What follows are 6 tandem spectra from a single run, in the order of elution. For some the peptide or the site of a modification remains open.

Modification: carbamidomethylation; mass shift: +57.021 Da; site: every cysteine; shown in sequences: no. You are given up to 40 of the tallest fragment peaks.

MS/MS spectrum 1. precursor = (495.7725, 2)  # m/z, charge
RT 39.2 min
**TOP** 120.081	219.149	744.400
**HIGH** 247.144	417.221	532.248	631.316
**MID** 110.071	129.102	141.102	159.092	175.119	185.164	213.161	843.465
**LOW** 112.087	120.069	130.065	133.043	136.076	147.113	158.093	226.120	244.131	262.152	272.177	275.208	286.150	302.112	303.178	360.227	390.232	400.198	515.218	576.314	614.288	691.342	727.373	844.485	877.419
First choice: FVLVDNQR [0.99]
Elemental formula: C44H71N13O13
Calculated mass: 989.5294 Da
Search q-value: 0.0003
Precursor neutral mass: 989.530 Da
Residues the ladder does not order: none
Labelled peaks: 112.087 is imm(R-NH3) | 120.081 is imm(F) | 158.093 is y1-NH3 | 175.119 is y1 | 185.164 is VL-CO internal | 213.161 is VL internal | 219.149 is a2 | 247.144 is b2 | 286.150 is y2-NH3 | 303.178 is y2 | 360.227 is b3 | 400.198 is y3-NH3 | 417.221 is y3 | 515.218 is y4-NH3 | 532.248 is y4 | 614.288 is y5-NH3 | 631.316 is y5 | 727.373 is y6-NH3 | 744.400 is y6 | 843.465 is y7

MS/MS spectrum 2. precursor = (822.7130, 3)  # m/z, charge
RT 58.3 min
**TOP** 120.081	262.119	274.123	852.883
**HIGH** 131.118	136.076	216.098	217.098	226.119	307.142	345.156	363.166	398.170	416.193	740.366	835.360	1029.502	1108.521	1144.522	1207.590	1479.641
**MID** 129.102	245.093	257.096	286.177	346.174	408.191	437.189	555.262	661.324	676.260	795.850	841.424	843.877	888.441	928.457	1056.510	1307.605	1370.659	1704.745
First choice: FNAVLTN(deam)PQGDYDTSTGKFTCK isolated at M+1 [0.90]
Elemental formula: C107H161N27O38S
Calculated mass: 2464.1217 Da
Precursor neutral mass: 2465.117 Da (M+1 peak)
Residues the ladder does not order: F1-N2, A3-N7, P8-Q9, G10-D11, G17-K18, C21-K22
Labelled peaks: 120.081 is imm(F) | 129.102 is y1-H2O | 136.076 is imm(Y) | 226.119 is PQ internal | 245.093 is b2-NH3 | 262.119 is b2 | 307.142 is y2 | 398.170 is N(deam)PQG internal | 408.191 is y3 | 555.262 is y4 | 676.260 is PQGDYD internal | 740.366 is y6 | 795.850 is y14-NH3^2 | 841.424 is y7 | 843.877 is y15-H2O^2 | 852.883 is y15^2 | 928.457 is y8 | 1029.502 is y9 | 1144.522 is y10 | 1307.605 is y11 | 1479.641 is y13 | 1704.745 is y15

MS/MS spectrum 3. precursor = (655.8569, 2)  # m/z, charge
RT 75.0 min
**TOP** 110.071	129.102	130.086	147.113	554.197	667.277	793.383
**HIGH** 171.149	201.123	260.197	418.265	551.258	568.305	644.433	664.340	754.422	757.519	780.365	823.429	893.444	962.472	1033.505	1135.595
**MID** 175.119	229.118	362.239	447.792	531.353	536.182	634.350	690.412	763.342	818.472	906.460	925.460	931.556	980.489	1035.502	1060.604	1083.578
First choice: NITDISLLEHR [0.40]; else TVTAMDVVYALK [0.10]
The evidence is split between these peptides.
Precursor neutral mass: 1309.699 Da
Labelled peaks (first sequence): 110.071 is imm(H) | 175.119 is y1 | 754.422 is y6 | 1083.578 is y9

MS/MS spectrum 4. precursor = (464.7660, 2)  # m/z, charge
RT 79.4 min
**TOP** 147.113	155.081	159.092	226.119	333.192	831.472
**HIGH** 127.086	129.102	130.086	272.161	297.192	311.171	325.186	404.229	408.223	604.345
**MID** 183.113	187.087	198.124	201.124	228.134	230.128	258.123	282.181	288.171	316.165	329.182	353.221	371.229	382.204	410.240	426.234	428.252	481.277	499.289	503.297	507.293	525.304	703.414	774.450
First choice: PGAVTVAWK [0.99]
Elemental formula: C44H69N11O11
Calculated mass: 927.5178 Da
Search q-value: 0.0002
Precursor neutral mass: 927.517 Da
Residues the ladder does not order: none
Labelled peaks: 127.086 is a2 | 129.102 is y1-H2O | 130.086 is y1-NH3 | 147.113 is y1 | 155.081 is b2 | 159.092 is imm(W) | 183.113 is VT-H2O internal | 198.124 is a3 | 201.124 is VT internal | 226.119 is b3 | 228.134 is GAV internal | 230.128 is AW-CO internal | 258.123 is AW internal | 272.161 is AVT internal | 297.192 is a4 | 316.165 is y2-NH3 | 325.186 is b4 | 329.182 is GAVT internal | 333.192 is y2 | 371.229 is AVTV internal | 404.229 is y3 | 408.223 is b5-H2O | 426.234 is b5 | 503.297 is y4 | 507.293 is b6-H2O | 525.304 is b6 | 604.345 is y5 | 703.414 is y6 | 774.450 is y7 | 831.472 is y8

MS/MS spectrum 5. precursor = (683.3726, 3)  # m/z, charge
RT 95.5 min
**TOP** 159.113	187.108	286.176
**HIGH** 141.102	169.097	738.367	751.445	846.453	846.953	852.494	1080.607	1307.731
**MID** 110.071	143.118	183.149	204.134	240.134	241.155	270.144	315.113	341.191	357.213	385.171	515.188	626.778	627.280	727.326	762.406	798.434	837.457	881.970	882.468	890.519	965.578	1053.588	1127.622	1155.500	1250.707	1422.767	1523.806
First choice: SVVAPATDGGLN(deam)LTSTFLRK [0.99]
Elemental formula: C90H150N24O30
Calculated mass: 2047.0950 Da
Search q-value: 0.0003
Precursor neutral mass: 2047.096 Da
Residues the ladder does not order: S1-V2, P5-A6, G10-L11, S15-K20
Labelled peaks: 159.113 is a2 | 169.097 is b2-H2O | 187.108 is b2 | 240.134 is APA internal | 270.144 is PAT internal | 286.176 is b3 | 357.213 is b4 | 385.171 is PATD internal | 751.445 is y6 | 762.406 is y14^2 | 846.453 is y16^2 | 846.953 is y16^2 isotope | 852.494 is y7 | 881.970 is y17^2 | 882.468 is y17^2 isotope | 965.578 is y8 | 1080.607 is y9 | 1250.707 is y11 | 1307.731 is y12 | 1422.767 is y13 | 1523.806 is y14

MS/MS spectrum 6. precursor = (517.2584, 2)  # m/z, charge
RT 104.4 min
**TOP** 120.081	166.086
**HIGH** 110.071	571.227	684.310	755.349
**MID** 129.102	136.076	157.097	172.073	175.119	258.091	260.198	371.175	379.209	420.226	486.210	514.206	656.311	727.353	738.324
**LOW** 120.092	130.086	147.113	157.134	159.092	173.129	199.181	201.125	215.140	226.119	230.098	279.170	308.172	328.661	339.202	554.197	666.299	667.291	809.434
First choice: DNFHGLAIF [0.99]
Elemental formula: C49H68N12O13
Calculated mass: 1032.5029 Da
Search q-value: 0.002
Precursor neutral mass: 1032.502 Da
Residues the ladder does not order: D1-H4
Labelled peaks: 110.071 is imm(H) | 120.081 is imm(F) | 166.086 is y1 | 279.170 is y2 | 308.172 is HGL internal | 379.209 is HGLA internal | 486.210 is a4 | 514.206 is b4 | 554.197 is b5-NH3 | 571.227 is b5 | 666.299 is b6-H2O | 684.310 is b6 | 727.353 is a7 | 738.324 is b7-NH3 | 755.349 is b7

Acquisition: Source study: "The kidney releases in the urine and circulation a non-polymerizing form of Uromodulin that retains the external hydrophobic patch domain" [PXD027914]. The sample is from Homo sapiens. The study asks whether a non-polymerizing form of uromodulin that keeps the external hydrophobic patch (THP+EHP) exists in urine and serum. Uromodulin was immunoprecipitated from human urine (after removing polymerizing THP) or from serum and digested with trypsin or chymotrypsin to map its C terminus by LC-MS/MS with different fragmentation modes. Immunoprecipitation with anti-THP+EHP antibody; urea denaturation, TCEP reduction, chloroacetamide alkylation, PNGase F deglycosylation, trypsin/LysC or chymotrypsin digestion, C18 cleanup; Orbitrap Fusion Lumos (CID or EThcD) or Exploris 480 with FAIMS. Experimental condition: material: urine; method: Orbitrap Exploris 480, FAIMS 3 compensation voltages, 180 min gradient. Proteins were subjected to digestion with trypsin. Fragment ions were generated by HCD.